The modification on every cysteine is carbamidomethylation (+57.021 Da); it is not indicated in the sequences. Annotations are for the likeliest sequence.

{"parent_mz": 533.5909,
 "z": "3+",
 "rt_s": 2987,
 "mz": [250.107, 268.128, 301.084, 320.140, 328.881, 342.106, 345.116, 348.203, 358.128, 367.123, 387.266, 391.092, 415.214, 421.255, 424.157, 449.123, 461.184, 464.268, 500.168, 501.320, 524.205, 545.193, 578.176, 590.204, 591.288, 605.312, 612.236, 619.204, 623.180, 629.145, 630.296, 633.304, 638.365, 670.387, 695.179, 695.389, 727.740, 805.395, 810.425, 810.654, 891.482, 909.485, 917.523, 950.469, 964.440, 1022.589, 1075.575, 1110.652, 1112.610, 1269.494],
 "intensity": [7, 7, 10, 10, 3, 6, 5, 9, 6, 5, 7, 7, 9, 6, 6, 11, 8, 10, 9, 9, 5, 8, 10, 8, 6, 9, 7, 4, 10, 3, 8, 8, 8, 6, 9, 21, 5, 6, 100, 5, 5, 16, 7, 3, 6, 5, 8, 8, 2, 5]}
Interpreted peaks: 387.266 (y3); 501.320 (y4); 638.365 (y5); 695.389 (y6); 348.203 (y6 2+); 810.425 (y7); 909.485 (y8); 1022.589 (y9); 391.092 (b3); 891.482 (y8-H2O); 424.157 (DGHN internal)
Top candidate: DDCVSLVDGHNVLR, very strong
PTMs: only the fixed ones; Chemical formula: C65H107N21O24S; Calculated monoisotopic mass: 1597.7519 Da; Share of listed intensity explained: 42%; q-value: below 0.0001; Precursor neutral mass: 1597.751 Da

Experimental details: Proteins were cut into peptides with trypsin. Note that the instrument was timsTOF Pro.